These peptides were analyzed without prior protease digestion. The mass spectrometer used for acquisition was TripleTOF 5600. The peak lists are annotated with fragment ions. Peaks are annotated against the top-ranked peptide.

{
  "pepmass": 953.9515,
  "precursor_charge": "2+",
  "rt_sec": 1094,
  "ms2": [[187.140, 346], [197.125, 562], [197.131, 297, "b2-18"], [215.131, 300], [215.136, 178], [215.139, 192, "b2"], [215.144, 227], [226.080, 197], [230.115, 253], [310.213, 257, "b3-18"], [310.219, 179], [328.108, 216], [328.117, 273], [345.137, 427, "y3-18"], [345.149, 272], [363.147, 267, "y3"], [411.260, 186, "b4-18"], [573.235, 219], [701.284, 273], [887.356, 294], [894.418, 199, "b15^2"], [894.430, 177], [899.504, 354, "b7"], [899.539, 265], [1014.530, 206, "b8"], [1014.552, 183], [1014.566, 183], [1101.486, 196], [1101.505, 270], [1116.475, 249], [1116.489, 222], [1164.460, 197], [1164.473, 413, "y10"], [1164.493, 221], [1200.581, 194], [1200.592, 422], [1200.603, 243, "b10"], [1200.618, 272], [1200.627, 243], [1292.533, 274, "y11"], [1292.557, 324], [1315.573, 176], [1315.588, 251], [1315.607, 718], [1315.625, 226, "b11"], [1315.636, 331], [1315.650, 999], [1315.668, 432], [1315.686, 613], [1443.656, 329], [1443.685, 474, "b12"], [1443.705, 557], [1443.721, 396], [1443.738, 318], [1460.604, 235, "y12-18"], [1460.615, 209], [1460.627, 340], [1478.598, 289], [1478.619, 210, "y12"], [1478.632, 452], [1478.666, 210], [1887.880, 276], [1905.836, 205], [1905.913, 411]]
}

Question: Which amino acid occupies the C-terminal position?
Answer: T = threonine.

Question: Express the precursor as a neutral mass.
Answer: With 1.00728 as the proton mass, (m/z − 1.00728) × 2 = 1905.888 Da.

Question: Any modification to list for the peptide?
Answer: None to report.

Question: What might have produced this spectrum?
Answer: {"ITLTWQRDGEDQTQDT": "99%"}

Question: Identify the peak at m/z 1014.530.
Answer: m/z 1014.530 is due to b8, that is, the first 8 residues (ITLTWQRD), charge 1+.